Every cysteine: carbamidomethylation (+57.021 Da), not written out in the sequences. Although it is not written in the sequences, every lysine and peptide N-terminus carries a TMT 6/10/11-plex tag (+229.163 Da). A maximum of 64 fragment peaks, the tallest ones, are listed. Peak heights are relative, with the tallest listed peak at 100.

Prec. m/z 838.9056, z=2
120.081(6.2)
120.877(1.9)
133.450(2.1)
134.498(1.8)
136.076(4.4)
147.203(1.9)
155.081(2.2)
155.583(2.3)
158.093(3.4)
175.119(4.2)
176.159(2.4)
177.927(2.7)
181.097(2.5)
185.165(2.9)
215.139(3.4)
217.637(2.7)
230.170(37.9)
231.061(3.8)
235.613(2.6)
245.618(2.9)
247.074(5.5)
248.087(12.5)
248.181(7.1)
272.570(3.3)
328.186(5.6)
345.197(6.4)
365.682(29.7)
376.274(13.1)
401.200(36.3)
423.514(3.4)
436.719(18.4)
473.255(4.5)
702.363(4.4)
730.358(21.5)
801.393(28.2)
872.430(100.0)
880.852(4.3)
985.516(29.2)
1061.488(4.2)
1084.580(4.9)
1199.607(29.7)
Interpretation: DQQEAALVDMVND
Assignment confidence: near certain
Modifications: only the fixed ones | Mass error: +2.4 ppm | Cleavages seen: 9 of 12 | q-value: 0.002 | Observed mass: 1675.797 Da | Specificity: one end was not made by the enzyme
Interpreted peaks: 230.17 (tag ion) | 231.06 (y2-NH3+) | 247.07 (int(DM)) | 248.09 (y2+) | 328.19 (int(LVD)) | 345.20 (b1+) | 473.26 (b2+) | 702.36 (a4+) | 730.36 (b4+) | 801.39 (b5+) | 872.43 (b6+) | 985.52 (b7+) | 1084.58 (b8+) | 1199.61 (b9+)

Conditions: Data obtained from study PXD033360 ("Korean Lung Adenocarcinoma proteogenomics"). The sample is from Homo sapiens. Recorded for this sample: material: lung tissue; clinical group: never-smoker lung adenocarcinoma without EGFR or ALK alteration; extract: tryptic peptides, high-pH reversed-phase fraction, global proteome; fraction: 12. The peptides come from proteins digested with trypsin. Instrument: Q Exactive (fragmentation by HCD).